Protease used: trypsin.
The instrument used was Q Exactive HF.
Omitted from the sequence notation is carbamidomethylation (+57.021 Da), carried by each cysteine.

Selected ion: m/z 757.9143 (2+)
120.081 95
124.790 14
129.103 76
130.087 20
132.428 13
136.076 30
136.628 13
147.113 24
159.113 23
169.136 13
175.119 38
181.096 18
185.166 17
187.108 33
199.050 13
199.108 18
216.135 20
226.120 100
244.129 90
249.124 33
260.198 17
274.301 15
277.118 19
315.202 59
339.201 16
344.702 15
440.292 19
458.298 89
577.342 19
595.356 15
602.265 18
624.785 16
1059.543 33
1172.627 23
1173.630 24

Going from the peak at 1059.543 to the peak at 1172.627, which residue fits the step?
Spacing 113.084 -> leucine or isoleucine (L/I), residue mass 113.084.

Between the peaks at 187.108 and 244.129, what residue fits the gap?
Gap of 57.021 observed, consistent with residue mass 57.021 for glycine (G).

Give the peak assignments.
* 226.120 = b3-H2O
* 120.081 = imm(F)
* 244.129 = b3
* 458.298 = y4
* 129.103 = y1-H2O
* 1059.543 = y9
* 249.124 = int. TF
* 187.108 = b2
* 1173.630 = y10 iso1
* 147.113 = y1
* 1172.627 = y10
* 159.113 = a2
* 130.087 = y1-NH3
* 216.135 = a3
* 277.118 = int. FE
* 577.342 = y5-H2O
* 440.292 = y4-H2O
* 199.108 = int. PT
* 181.096 = int. PT-H2O
* 260.198 = y2
* 595.356 = y5

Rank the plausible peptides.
{"VSGVLSTFEHPTLK": 0.99}

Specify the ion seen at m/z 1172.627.
The peak at m/z 1172.627 is y10: the last 10 residues (LSTFEHPTLK), charge 1+.